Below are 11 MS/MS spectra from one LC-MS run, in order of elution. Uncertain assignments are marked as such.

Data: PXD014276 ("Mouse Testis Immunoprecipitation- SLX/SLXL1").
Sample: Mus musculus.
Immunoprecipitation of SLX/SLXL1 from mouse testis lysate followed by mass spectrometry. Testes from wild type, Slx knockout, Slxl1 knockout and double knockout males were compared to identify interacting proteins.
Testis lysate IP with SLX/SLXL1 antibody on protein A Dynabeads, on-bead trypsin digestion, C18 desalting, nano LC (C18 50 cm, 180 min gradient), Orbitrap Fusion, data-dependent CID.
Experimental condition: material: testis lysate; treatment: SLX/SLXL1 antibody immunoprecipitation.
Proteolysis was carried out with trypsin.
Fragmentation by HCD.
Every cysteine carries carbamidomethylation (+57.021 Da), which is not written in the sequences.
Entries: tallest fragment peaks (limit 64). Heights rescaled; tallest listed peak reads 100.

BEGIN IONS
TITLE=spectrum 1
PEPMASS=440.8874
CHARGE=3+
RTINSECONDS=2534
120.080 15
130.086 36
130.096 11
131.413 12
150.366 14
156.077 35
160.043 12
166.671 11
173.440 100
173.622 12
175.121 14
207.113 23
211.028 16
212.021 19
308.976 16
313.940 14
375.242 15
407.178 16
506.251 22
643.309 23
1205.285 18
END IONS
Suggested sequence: TTSFLQHVGGHH
Reliability: highly likely
Other candidates: none in contention
Bond coverage: 4 of 11; Taxon: Mus musculus
Assignments:
ion	m/z
imm F	120.080
y1	156.077
y4	407.178
y5	506.251
y6	643.309

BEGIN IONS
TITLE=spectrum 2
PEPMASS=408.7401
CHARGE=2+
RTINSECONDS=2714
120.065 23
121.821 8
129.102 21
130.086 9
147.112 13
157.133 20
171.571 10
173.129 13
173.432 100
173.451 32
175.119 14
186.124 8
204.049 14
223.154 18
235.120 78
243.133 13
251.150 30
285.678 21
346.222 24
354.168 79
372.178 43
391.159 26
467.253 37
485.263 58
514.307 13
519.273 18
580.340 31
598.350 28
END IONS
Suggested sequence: HPHLLVT
Reliability: more likely than not
Other candidates: none in contention
Assignments:
ion	m/z
y1	120.065
internal HL-CO	223.154
b2	235.120
b4++	243.133
internal HL	251.150
b3-H2O	354.168
b3	372.178
b4-H2O	467.253
b4	485.263
b5-H2O	580.340
b5	598.350

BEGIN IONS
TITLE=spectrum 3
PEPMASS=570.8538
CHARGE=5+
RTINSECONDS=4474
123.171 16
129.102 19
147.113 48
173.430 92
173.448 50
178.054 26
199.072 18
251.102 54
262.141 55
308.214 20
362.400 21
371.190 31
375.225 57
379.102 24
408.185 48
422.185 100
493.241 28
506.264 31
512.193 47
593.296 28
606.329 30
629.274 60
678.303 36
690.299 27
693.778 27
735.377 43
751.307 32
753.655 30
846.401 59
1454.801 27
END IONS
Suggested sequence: HENMPPHVEADEDIRDEQDSMLDK
Reliability: highly likely
Other candidates: none in contention
Bond coverage: 9 of 23
Assignments:
ion	m/z
y1-H2O	129.102
y1	147.113
y2	262.141
y3	375.225
b7++	422.185
y4	506.264
b4	512.193
y5	593.296
b11++	629.274
b13++	751.307

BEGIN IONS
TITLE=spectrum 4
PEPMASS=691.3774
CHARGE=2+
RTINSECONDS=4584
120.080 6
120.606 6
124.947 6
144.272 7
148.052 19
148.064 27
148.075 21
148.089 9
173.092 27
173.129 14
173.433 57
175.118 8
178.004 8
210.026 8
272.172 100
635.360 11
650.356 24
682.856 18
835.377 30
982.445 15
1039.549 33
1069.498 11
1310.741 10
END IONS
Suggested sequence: TAVAPSAVNLADPR
Reliability: more likely than not
Other candidates: none in contention
Assignments:
ion	m/z
b2	173.092
y1	175.118
y2	272.172
precursor-NH3++	682.856
y10	1039.549

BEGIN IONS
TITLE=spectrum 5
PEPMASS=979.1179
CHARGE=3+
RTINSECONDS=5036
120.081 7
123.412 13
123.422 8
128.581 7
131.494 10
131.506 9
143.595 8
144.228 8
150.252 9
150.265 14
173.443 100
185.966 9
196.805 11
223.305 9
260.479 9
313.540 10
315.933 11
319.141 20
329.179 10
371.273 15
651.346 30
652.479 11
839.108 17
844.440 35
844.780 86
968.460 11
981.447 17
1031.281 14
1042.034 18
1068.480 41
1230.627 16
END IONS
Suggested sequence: unidentified

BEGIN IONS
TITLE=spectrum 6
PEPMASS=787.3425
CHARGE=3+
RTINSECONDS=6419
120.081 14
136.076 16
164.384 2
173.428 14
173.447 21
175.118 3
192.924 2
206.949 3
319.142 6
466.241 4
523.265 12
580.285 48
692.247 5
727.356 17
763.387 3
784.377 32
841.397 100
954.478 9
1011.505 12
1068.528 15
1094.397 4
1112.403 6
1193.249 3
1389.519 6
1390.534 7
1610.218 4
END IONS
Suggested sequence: unidentified

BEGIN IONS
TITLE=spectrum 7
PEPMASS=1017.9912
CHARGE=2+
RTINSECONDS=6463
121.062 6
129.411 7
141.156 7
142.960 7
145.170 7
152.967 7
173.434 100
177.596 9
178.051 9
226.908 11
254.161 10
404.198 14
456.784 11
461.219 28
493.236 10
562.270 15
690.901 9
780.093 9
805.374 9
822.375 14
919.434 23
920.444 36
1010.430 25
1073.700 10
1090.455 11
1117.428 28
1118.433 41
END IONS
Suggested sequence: unassigned

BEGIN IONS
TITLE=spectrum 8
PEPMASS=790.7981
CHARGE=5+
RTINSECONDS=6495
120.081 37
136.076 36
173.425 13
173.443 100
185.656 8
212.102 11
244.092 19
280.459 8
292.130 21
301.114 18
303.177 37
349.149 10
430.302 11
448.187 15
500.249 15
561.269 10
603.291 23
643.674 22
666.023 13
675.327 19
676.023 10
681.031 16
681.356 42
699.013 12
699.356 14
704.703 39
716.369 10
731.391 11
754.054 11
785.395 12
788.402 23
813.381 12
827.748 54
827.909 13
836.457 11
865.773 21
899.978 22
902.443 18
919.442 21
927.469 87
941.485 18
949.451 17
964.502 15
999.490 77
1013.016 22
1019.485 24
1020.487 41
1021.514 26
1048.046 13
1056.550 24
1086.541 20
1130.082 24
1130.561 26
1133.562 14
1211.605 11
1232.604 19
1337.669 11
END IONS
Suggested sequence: no reliable match

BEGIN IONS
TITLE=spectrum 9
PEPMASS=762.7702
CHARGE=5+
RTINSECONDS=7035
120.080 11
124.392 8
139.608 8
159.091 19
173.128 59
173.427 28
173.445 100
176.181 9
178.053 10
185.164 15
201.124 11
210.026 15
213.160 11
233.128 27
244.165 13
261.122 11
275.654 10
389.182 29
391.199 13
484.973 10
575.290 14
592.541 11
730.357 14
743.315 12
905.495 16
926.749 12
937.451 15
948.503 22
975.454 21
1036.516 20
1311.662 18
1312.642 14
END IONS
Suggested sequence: no peptide assigned

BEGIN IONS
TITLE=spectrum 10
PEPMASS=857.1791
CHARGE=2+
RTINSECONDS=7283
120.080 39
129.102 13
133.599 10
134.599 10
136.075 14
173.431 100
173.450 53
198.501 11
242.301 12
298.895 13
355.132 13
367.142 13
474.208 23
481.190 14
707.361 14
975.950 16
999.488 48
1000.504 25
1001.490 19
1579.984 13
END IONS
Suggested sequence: no reliable match

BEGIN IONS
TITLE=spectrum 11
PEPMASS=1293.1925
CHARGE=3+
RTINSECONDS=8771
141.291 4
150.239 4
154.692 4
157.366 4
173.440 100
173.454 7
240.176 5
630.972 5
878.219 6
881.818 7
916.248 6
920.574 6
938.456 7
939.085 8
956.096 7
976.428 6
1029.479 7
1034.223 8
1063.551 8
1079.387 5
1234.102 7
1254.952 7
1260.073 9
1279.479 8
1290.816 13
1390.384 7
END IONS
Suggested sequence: not identified